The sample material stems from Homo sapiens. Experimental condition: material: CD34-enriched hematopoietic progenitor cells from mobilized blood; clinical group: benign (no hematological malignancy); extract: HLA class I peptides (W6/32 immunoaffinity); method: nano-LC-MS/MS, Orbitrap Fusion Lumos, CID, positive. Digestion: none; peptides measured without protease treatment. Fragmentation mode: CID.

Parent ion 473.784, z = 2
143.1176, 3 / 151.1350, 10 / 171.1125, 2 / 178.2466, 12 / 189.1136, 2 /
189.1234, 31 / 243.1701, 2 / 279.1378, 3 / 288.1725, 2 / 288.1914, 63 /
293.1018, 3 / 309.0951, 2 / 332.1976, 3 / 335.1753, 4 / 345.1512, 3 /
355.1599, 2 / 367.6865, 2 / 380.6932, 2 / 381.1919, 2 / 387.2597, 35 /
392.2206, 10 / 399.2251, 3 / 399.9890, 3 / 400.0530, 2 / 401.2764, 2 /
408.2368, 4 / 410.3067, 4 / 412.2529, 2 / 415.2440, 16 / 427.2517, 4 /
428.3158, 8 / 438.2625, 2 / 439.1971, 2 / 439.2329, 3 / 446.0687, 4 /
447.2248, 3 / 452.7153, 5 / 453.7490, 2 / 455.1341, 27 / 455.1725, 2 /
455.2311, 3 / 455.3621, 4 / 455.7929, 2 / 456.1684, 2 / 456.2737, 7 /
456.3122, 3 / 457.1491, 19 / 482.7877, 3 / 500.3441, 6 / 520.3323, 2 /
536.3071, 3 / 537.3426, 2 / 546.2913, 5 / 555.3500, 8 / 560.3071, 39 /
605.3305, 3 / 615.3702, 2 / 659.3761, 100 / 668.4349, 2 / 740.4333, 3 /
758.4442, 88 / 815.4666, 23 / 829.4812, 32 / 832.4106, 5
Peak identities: 659.3761 b6; 758.4442 b7; 288.1914 y3; 560.3071 b5; 387.2597 y4; 189.1234 y2; 815.4666 b8; 500.3441 y5; 427.2517 int. DLVV; 447.2248 b4; 399.2251 int. ADLV; 332.1976 b3; 740.4333 b7-H2O; 171.1125 y2-H2O; 615.3702 y6
Match: FIADLVVGL, 99%
PTMs: none
Molecular formula: C46H75N9O12
Calculated monoisotopic mass: 945.5535 Da
Matched intensity: 61%
Cleavages seen: 6 of 8
Measured neutral mass: 945.553 Da
Stretches of unproven order: F1-A3